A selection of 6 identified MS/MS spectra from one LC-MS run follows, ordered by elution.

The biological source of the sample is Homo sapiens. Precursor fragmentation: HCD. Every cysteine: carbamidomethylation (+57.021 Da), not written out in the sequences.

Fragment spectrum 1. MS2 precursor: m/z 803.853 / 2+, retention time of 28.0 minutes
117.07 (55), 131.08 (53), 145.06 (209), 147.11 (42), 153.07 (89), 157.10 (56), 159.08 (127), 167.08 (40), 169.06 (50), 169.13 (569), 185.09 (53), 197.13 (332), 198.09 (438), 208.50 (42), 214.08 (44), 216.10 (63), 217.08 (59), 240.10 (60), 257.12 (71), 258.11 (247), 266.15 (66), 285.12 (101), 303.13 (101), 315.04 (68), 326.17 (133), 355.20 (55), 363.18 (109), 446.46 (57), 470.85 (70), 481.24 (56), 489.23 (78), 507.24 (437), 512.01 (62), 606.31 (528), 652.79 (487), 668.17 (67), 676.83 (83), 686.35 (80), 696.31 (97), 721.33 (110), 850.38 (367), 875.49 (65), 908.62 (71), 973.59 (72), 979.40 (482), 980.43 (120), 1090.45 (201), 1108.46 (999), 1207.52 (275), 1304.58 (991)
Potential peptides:
#1 GSASPVEEEDVGSSEK (0.99)
Elemental formula: C64H103N17O31; Calculated mass: 1605.7006 Da; From protein: Tripartite motif-containing protein 16 (TRIM16, O95361); Protein positions: 35-50
Peak assignments: 117.07 = a(2) | 131.08 = internal-SA-CO | 145.06 = b(2) | 147.11 = y(1) | 157.10 = internal-VG | 159.08 = internal-SA | 167.08 = internal-SP-H2O | 169.13 = internal-PV-CO | 185.09 = internal-SP | 197.13 = internal-PV | 198.09 = b(3)-H2O | 216.10 = b(3) | 217.08 = internal-SE | 285.12 = b(4)-H2O | 303.13 = b(4) | 326.17 = internal-PVE | 363.18 = y(3) | 481.24 = b(6)-H2O | 489.23 = y(5)-H2O | 507.24 = y(5) | 606.31 = y(6) | 652.79 = y(12)++ | 696.31 = y(13)++ | 721.33 = y(7) | 850.38 = y(8) | 979.40 = y(9) | 1090.45 = y(10)-H2O | 1108.46 = y(10) | 1207.52 = y(11) | 1304.58 = y(12)

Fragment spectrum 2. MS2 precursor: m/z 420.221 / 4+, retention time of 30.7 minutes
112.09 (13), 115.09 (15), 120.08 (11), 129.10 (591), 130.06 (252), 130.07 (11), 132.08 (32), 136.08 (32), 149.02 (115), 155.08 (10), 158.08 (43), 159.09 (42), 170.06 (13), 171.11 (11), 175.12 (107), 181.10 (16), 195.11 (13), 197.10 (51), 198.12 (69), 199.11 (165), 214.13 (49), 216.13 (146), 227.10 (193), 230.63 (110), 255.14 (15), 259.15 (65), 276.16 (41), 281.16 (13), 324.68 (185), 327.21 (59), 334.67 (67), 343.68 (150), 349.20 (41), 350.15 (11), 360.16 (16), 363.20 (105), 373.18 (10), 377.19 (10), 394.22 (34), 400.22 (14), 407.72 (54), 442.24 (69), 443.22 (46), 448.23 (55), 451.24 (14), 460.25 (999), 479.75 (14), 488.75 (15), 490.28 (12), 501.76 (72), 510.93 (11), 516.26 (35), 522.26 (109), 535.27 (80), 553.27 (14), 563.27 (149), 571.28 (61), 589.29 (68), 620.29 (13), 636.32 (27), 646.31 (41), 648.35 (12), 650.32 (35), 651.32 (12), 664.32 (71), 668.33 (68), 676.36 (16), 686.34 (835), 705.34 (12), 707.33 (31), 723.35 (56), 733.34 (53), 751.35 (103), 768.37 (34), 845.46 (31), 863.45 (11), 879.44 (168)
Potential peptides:
#1 (ac)-RKYWTSKPEPSTR (0.98)
Elemental formula: C75H116N22O22; Calculated mass: 1676.8635 Da
Peak assignments: 112.09 = imm(R-NH3) | 130.07 = y(2)-NH3++ | 136.08 = imm(Y) | 159.09 = imm(W) | 175.12 = y(1) | 198.12 = internal-SK-H2O | 199.11 = internal-PE-CO | 216.13 = internal-SK | 227.10 = internal-PE | 230.63 = y(4)++ | 276.16 = y(2) | 327.21 = b(2) | 334.67 = y(6)-H2O++ | 343.68 = y(6)++ | 350.15 = internal-YW | 363.20 = y(3) | 407.72 = y(7)++ | 442.24 = y(4)-H2O | 443.22 = y(4)-NH3 | 451.24 = y(8)++ | 460.25 = y(4) | 490.28 = b(3) | 501.76 = y(9)++ | 571.28 = y(5)-H2O | 589.29 = y(5) | 668.33 = y(6)-H2O | 676.36 = b(4) | 686.34 = y(6)

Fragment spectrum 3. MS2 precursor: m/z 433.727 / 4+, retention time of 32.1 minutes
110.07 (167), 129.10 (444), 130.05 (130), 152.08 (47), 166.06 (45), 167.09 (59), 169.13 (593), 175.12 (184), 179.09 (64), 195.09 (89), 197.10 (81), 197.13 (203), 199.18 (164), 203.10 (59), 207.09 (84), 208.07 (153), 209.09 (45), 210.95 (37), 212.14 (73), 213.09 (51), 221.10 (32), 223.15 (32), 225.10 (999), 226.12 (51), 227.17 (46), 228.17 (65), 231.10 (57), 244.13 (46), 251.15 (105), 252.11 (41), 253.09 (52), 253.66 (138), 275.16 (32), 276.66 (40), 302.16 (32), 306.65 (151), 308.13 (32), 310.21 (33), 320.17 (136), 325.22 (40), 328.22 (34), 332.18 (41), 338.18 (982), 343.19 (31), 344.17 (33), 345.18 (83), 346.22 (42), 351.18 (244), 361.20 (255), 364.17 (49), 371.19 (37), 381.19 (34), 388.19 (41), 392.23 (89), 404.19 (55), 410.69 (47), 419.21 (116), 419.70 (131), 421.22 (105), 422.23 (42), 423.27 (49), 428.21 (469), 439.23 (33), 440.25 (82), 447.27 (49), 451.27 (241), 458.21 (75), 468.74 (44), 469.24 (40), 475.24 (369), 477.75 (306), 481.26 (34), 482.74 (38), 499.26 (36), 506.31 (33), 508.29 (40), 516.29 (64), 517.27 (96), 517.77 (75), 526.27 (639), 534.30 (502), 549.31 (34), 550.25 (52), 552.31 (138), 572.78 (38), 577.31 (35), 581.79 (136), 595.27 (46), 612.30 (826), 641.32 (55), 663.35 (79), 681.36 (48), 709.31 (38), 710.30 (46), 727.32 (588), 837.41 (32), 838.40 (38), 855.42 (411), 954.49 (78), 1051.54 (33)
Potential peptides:
#1 SHLLTEPVKDHNWR (0.99)
Elemental formula: C77H118N24O22; Calculated mass: 1730.8853 Da; From protein: Tripartite motif-containing protein 16 (TRIM16, O95361); Protein positions: 116-129
Peak assignments: 110.07 = imm(H) | 169.13 = internal-PV-CO | 175.12 = y(1) | 197.10 = a(2) | 197.13 = internal-PV | 199.18 = internal-LL-CO | 203.10 = internal-TE-CO | 207.09 = b(2)-H2O | 213.09 = internal-TE-H2O | 223.15 = internal-HL-CO | 225.10 = b(2) | 227.17 = internal-LL | 228.17 = internal-VK | 231.10 = internal-TE | 244.13 = internal-KD | 251.15 = internal-HL | 252.11 = internal-HN | 253.09 = internal-DH | 276.66 = b(5)++ | 306.65 = y(4)++ | 310.21 = internal-LLT-H2O | 320.17 = b(3)-H2O | 325.22 = internal-PVK | 328.22 = internal-LLT | 332.18 = b(6)-H2O++ | 338.18 = b(3) | 343.19 = internal-VKD | 344.17 = y(2)-NH3 | 351.18 = y(8)+++ | 361.20 = y(2) | 364.17 = y(5)++ | 381.19 = internal-KDH | 419.21 = y(6)-H2O++ | 419.70 = y(6)-NH3++ | 423.27 = a(4) | 428.21 = y(6)++ | 440.25 = internal-PVKD | 451.27 = b(4) | 458.21 = y(3)-NH3 | 468.74 = y(7)-H2O++ | 469.24 = y(7)-NH3++ | 475.24 = y(3) | 477.75 = y(7)++ | 517.27 = y(8)-H2O++ | 526.27 = y(8)++ | 534.30 = b(5)-H2O | 552.31 = b(5) | 577.31 = internal-PVKDH | 581.79 = y(9)-H2O++ | 595.27 = y(4)-NH3 | 612.30 = y(4) | 641.32 = y(10)++ | 663.35 = b(6)-H2O | 681.36 = b(6) | 709.31 = y(5)-H2O | 727.32 = y(5) | 837.41 = y(6)-H2O | 838.40 = y(6)-NH3 | 855.42 = y(6) | 954.49 = y(7) | 1051.54 = y(8)

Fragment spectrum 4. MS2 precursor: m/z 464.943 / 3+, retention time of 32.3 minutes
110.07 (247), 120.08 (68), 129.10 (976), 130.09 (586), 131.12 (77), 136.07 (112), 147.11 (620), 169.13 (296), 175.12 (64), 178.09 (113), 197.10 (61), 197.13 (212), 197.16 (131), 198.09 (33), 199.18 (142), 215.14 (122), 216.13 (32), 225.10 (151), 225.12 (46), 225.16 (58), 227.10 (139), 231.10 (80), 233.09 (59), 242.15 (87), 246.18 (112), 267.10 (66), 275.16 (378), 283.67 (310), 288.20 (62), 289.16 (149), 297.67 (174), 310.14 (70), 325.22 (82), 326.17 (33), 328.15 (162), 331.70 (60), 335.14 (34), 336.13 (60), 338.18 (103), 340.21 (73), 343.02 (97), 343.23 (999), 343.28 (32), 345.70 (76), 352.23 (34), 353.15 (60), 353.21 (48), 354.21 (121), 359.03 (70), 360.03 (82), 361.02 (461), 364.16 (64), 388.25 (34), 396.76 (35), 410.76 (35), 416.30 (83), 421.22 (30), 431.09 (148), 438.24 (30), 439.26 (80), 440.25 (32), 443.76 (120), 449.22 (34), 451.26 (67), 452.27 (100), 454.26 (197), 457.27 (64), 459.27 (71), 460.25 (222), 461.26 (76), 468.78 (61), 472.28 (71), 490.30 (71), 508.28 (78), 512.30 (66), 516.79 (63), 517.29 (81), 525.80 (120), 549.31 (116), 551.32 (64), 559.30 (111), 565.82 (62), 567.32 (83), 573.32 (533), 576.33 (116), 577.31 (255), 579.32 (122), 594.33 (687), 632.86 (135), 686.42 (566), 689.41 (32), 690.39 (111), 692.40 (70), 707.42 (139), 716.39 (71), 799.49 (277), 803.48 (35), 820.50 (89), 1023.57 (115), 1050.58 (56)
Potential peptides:
#1 KLQSHLLTEPVK (0.99)
Elemental formula: C63H109N17O18; Calculated mass: 1391.8136 Da; From protein: Tripartite motif-containing protein 16 (TRIM16, O95361); Protein positions: 113-124
Peak assignments: 110.07 = imm(H) | 129.10 = y(1)-H2O | 130.09 = y(1)-NH3 | 147.11 = y(1) | 169.13 = internal-PV-CO | 197.10 = internal-SH-CO | 197.13 = internal-PV | 215.14 = internal-LT | 225.10 = internal-SH | 225.16 = b(2)-NH3 | 227.10 = internal-EP | 231.10 = internal-TE | 242.15 = internal-LQ | 246.18 = y(2) | 289.16 = b(5)-NH3++ | 297.67 = b(5)++ | 310.14 = internal-TEP-H2O | 325.22 = y(3)-H2O | 326.17 = internal-EPV | 328.15 = internal-TEP | 335.14 = internal-QSH-H2O | 338.18 = internal-SHL | 343.23 = y(3) | 345.70 = b(6)-NH3++ | 352.23 = b(3)-H2O | 353.15 = internal-QSH | 353.21 = b(3)-NH3 | 354.21 = b(6)++ | 410.76 = b(7)++ | 439.26 = b(4)-H2O | 440.25 = b(4)-NH3 | 451.26 = internal-SHLL | 452.27 = b(8)-H2O++ | 454.26 = y(4)-H2O | 457.27 = b(4) | 459.27 = prec-NH3+++ | 468.78 = y(8)++ | 472.28 = y(4) | 512.30 = y(9)++ | 516.79 = b(9)-H2O++ | 517.29 = b(9)-NH3++ | 525.80 = b(9)++ | 567.32 = y(10)-H2O++ | 573.32 = y(5) | 576.33 = y(10)++ | 577.31 = b(5)-NH3 | 594.33 = b(5) | 632.86 = y(11)++ | 689.41 = b(6)-H2O | 690.39 = b(6)-NH3 | 707.42 = b(6) | 799.49 = y(7) | 803.48 = b(7)-NH3 | 820.50 = b(7) | 1023.57 = y(9) | 1050.58 = b(9)

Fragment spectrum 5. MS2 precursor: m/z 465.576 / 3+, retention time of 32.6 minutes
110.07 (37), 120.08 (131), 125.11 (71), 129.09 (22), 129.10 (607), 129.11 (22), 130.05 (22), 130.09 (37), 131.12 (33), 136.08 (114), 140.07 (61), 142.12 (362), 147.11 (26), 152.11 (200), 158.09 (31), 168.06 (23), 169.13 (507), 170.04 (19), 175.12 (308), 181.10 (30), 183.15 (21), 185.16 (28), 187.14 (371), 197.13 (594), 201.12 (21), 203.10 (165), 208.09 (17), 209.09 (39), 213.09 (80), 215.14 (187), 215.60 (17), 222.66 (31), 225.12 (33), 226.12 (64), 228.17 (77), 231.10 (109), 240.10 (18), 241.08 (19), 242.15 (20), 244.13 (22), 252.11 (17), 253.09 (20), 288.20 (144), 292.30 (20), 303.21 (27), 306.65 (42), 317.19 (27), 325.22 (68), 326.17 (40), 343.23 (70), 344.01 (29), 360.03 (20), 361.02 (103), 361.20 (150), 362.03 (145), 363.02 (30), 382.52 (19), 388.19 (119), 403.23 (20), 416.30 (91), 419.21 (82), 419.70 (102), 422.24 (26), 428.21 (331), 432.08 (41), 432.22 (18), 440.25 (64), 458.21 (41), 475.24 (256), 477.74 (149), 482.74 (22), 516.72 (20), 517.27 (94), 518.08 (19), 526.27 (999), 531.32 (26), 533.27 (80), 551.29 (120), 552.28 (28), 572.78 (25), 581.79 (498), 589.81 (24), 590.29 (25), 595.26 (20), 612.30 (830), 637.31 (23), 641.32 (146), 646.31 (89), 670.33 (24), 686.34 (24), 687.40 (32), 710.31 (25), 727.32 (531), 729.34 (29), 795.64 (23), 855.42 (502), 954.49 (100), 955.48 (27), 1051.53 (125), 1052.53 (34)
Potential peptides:
#1 LTEPVKDHNWR (0.99)
Elemental formula: C62H95N19O18; Calculated mass: 1393.7102 Da; From protein: Tripartite motif-containing protein 16 (TRIM16, O95361); Protein positions: 119-129
Peak assignments: 110.07 = imm(H) | 129.11 = imm(R) | 158.09 = y(1)-NH3 | 175.12 = y(1) | 187.14 = a(2) | 197.13 = b(2)-H2O | 203.10 = internal-TE-CO | 213.09 = internal-TE-H2O | 215.14 = b(2) | 228.17 = internal-VK | 231.10 = internal-TE | 244.13 = internal-KD | 252.11 = internal-HN | 253.09 = internal-DH | 306.65 = y(4)++ | 325.22 = internal-PVK | 326.17 = b(3)-H2O | 361.20 = y(2) | 419.21 = y(6)-H2O++ | 419.70 = y(6)-NH3++ | 428.21 = y(6)++ | 440.25 = internal-PVKD | 458.21 = y(3)-NH3 | 475.24 = y(3) | 477.74 = y(7)++ | 517.27 = y(8)-H2O++ | 526.27 = y(8)++ | 581.79 = y(9)-H2O++ | 612.30 = y(4) | 641.32 = y(10)++ | 727.32 = y(5) | 855.42 = y(6) | 954.49 = y(7) | 1051.53 = y(8)

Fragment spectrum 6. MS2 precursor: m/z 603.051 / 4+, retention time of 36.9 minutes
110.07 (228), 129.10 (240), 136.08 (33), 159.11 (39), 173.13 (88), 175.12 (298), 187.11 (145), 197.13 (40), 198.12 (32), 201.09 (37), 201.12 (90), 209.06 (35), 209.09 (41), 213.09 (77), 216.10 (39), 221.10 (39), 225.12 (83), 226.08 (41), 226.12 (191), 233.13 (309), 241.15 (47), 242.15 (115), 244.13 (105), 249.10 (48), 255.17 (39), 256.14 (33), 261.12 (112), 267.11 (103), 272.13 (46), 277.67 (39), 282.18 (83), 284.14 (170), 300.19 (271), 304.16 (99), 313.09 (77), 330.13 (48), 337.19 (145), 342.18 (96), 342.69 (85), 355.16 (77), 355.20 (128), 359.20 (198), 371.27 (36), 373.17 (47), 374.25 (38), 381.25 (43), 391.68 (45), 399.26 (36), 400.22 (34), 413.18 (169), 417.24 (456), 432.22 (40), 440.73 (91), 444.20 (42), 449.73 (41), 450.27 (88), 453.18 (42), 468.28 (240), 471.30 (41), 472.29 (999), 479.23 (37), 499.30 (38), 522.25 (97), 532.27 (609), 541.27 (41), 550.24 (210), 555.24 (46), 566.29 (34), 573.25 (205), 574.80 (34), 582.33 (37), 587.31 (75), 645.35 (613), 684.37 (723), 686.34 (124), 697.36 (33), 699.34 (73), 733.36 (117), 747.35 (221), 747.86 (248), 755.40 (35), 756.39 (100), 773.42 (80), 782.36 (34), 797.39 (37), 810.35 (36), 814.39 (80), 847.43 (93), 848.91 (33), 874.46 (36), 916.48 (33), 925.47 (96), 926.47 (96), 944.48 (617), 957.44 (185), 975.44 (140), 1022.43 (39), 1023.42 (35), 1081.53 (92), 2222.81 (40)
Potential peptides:
#1 N(deam)RKVTNTTPWEHPYPDLPSR (0.99)
Elemental formula: C107H161N31O33; Calculated mass: 2408.1873 Da
Peak assignments: 110.07 = imm(H) | 136.08 = imm(Y) | 175.12 = y(1) | 241.15 = b(4)-H2O++ | 272.13 = b(2) | 342.18 = y(3)-NH3 | 342.69 = y(6)++ | 359.20 = y(3) | 400.22 = b(3) | 413.18 = internal-PWE | 449.73 = b(8)-H2O++ | 453.18 = internal-WEH | 471.30 = a(4) | 472.29 = y(4) | 499.30 = b(4) | 541.27 = y(9)++ | 550.24 = internal-PWEH | 582.33 = b(5)-H2O | 587.31 = y(5) | 684.37 = y(6) | 697.36 = b(6)-NH3 | 733.36 = b(12)++ | 747.35 = y(12)++ | 747.86 = y(12)++ 13C | 810.35 = internal-PWEHPY | 847.43 = y(7) | 916.48 = b(8) | 926.47 = y(8)-H2O | 944.48 = y(8) | 1081.53 = y(9)